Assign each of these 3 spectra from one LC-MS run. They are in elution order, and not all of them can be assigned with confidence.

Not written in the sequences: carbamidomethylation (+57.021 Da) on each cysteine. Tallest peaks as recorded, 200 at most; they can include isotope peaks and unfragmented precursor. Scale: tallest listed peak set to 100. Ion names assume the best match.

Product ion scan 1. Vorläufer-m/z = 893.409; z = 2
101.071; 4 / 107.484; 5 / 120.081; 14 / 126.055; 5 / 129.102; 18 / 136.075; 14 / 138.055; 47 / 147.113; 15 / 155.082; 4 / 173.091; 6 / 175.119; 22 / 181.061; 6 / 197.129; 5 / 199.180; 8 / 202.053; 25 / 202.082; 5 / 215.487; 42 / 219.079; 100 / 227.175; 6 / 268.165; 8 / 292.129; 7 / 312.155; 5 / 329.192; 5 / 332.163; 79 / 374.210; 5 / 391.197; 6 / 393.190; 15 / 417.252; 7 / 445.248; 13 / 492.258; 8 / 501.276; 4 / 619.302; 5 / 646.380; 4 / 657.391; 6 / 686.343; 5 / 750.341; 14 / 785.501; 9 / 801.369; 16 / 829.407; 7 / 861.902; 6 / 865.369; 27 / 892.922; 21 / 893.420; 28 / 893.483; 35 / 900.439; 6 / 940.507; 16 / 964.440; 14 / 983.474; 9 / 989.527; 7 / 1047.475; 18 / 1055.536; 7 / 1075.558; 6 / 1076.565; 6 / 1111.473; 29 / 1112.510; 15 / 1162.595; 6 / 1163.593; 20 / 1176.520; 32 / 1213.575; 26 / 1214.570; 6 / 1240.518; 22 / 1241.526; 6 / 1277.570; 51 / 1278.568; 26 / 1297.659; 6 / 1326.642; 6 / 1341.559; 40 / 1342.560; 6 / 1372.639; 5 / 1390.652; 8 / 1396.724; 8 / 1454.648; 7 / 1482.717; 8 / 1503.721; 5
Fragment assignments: none made
Candidate sequences: no peptide assigned

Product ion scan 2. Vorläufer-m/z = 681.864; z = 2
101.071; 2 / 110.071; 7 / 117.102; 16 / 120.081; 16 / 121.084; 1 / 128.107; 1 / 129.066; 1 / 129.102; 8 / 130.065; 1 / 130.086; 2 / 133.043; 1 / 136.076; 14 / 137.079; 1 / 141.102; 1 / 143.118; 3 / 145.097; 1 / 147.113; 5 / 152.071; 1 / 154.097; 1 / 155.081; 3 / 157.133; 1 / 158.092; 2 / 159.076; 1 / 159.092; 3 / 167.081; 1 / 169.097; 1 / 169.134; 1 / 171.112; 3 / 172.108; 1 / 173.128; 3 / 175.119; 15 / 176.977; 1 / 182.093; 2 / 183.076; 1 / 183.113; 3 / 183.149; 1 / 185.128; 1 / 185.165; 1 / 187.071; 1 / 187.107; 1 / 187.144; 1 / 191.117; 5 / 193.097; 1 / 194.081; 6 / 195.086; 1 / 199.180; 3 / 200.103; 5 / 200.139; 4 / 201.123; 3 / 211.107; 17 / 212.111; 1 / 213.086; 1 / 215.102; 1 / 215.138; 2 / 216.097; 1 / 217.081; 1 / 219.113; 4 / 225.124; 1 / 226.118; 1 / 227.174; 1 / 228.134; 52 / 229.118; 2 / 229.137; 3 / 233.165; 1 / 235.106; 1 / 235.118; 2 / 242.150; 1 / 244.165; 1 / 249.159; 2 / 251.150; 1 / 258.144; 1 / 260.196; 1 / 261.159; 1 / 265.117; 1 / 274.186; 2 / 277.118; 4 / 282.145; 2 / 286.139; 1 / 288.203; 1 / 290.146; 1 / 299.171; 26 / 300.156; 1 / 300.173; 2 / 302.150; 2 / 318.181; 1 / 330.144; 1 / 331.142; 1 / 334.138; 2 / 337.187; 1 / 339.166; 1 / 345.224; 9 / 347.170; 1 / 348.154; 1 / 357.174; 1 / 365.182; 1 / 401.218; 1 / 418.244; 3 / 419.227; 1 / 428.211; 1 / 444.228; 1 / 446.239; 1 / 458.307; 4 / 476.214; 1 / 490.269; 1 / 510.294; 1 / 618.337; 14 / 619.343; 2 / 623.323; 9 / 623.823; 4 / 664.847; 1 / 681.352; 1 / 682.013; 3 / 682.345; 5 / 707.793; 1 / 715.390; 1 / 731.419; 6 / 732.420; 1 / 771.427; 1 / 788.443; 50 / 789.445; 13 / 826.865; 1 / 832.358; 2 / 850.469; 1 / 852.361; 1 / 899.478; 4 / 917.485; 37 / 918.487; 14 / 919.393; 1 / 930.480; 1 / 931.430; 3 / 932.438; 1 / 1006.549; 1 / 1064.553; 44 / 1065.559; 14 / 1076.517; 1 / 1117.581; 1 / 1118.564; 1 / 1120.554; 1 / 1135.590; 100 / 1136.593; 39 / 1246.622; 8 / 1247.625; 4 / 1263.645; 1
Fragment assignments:
175.119: y1 +R
288.203: y2 +L
731.419: y6
788.443: y7 +G
917.485: y8 +E
1064.553: y9 +F
1135.590: y10 +A
1263.645: y11 +Q
228.134: b2 +VQ
299.171: b3 +A
446.239: b4 +F
158.092: y1-NH3
899.478: y8-H2O
1117.581: y10-H2O
1118.564: y10-NH3
1246.622: y11-NH3
623.323: y11-H2O^2
211.107: b2-NH3
282.145: b3-NH3
200.139: a2
418.244: a4
157.133: internal IA-CO
159.076: internal EG-CO
172.108: internal QA-CO
185.128: internal IA
187.071: internal EG
191.117: internal AF-CO
200.103: internal QA
219.113: internal AF
277.118: internal FE
286.139: internal EGV
330.144: internal AFE-H2O
334.138: internal FEG
347.170: internal QAF
348.154: internal AFE
444.228: internal VCIA
476.214: internal QAFE
101.071: immonium Q
120.081: immonium F
133.043: immonium C(cam)
121.084: immonium F 13C
212.111: b2-NH3 13C
229.137: b2 13C
300.173: b3 13C
623.823: y11-H2O^2 13C
732.420: y6 13C
789.445: y7 13C
918.487: y8 13C
1065.559: y9 13C
1136.593: y10 13C
1247.625: y11-NH3 13C
Candidate sequences:
1. VQAFEGVCIALR (prob. 99%)
Modified residues: only the fixed ones | Chemical formula: C60H99N17O17S | Explained intensity: 74% | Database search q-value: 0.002

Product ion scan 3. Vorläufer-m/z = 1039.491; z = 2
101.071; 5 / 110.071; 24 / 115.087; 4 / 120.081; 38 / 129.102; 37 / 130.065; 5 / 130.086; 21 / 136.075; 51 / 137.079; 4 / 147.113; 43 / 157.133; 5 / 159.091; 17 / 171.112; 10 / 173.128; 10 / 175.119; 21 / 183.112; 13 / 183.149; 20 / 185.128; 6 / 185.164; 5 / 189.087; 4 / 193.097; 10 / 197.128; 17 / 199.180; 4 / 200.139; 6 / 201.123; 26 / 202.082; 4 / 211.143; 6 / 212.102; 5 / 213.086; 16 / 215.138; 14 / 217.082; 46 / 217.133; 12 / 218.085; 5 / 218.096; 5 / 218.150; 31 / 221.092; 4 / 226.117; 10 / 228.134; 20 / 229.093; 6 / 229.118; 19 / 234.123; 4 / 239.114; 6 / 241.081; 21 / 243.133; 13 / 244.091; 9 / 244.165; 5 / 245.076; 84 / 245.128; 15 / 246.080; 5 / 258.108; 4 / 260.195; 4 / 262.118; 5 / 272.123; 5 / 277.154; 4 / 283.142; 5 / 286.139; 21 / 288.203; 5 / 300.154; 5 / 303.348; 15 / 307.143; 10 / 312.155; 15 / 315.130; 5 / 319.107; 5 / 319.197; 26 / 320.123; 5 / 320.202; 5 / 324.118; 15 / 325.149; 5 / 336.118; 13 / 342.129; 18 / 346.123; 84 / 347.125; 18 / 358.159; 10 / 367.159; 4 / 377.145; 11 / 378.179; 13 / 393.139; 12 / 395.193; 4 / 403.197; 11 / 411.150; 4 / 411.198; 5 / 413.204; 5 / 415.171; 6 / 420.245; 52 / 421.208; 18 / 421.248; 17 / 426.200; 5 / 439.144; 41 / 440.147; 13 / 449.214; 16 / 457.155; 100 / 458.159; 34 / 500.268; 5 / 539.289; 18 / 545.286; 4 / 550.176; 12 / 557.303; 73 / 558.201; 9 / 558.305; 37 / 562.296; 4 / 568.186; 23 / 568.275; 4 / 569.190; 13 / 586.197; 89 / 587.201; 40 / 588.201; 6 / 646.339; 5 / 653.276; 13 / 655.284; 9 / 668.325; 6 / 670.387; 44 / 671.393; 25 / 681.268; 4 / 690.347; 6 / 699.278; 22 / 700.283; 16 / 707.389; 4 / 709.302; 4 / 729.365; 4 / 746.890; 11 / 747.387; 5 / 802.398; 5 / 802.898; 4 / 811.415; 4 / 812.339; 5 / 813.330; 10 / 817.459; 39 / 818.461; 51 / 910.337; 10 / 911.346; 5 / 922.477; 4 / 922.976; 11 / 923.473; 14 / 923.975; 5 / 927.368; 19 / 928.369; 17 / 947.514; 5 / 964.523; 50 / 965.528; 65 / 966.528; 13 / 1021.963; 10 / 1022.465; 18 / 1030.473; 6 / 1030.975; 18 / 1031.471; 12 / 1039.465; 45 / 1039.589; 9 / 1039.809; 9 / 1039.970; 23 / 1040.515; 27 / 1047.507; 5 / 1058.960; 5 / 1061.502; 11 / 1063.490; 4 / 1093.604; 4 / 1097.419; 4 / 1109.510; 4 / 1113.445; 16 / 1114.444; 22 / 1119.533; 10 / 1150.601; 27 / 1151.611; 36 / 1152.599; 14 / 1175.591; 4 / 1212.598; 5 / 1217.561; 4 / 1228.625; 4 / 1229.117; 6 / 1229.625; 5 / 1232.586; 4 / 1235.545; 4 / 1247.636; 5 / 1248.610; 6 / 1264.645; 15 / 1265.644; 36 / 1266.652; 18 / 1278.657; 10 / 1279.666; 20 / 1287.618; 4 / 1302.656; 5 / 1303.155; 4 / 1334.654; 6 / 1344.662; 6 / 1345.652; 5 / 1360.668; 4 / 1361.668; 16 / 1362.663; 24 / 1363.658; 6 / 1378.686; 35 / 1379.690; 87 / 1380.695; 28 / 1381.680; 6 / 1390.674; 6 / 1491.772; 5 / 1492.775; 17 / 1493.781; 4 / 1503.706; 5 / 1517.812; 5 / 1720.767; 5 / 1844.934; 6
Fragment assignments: none made
Candidate sequences: no confident match

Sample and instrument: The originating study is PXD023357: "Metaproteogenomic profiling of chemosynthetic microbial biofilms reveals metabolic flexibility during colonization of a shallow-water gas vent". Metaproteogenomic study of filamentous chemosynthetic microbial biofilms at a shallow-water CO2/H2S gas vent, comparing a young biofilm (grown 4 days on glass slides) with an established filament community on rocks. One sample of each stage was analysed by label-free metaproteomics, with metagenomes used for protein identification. Proteins extracted in Laemmli buffer with DTT, sonication, 95 °C, then urea; SDS-PAGE in-gel tryptic digest; label-free nanoLC-MS/MS on C18 with Q Exactive HF, data-dependent top-20 HCD; X!Tandem search against metagenomes. Conditions of this sample: organism: microbial mat metagenome (Epsilon- and Gammaproteobacteria); material: filamentous microbial biofilm; setting: shallow-water marine gas vent, about 3 m depth; extract: total protein, Laemmli buffer and urea, in-gel trypsin digest; method: label-free nanoLC-MS/MS, C18, Q Exactive HF, data-dependent acquisition. Proteolysis was carried out with trypsin.